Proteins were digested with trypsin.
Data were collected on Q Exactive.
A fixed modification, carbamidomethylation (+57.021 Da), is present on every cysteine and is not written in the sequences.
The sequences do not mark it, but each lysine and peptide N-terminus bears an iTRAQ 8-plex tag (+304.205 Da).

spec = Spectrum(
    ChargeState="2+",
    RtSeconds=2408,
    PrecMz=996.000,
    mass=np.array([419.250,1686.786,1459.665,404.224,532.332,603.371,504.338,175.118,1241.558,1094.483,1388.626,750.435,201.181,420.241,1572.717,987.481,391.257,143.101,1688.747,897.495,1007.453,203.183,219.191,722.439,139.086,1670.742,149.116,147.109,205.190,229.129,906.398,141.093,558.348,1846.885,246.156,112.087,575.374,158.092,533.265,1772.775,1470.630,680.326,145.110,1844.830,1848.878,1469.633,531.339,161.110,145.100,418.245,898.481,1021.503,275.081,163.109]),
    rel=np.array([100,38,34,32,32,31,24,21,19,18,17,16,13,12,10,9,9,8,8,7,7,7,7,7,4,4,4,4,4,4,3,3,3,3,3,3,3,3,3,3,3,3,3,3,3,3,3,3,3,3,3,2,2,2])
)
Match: NIAFFSTNCVEGTAR (0.99)
Mods: only the fixed ones
Bond coverage: 11 of 14
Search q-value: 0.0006
From protein: Na+/K+ ATPase alpha subunit isoform 8 (atp1a1a.4, A0A1W5IQ11)
Order taken from the database: N8-V10, G12-T13
Assigned peaks: y1 +R 175.118; y2 +A 246.156; y4 +GT 404.224; y5 +E 533.265; y8 +NCV 906.398; y9 +T 1007.453; y10 +S 1094.483; y11 +F 1241.558; y12 +F 1388.626; y13 +A 1459.665; y14 +I 1572.717; b1 +N 419.250; b2 +I 532.332; b3 +A 603.371; b4 +F 750.435; b5 +F 897.495; y1-NH3 158.092; y2-NH3 229.129; a1 391.257; a2 504.338; a3 575.374; prec-NH3++ 987.481; int(NC) 275.081; imm. R-NH3 112.087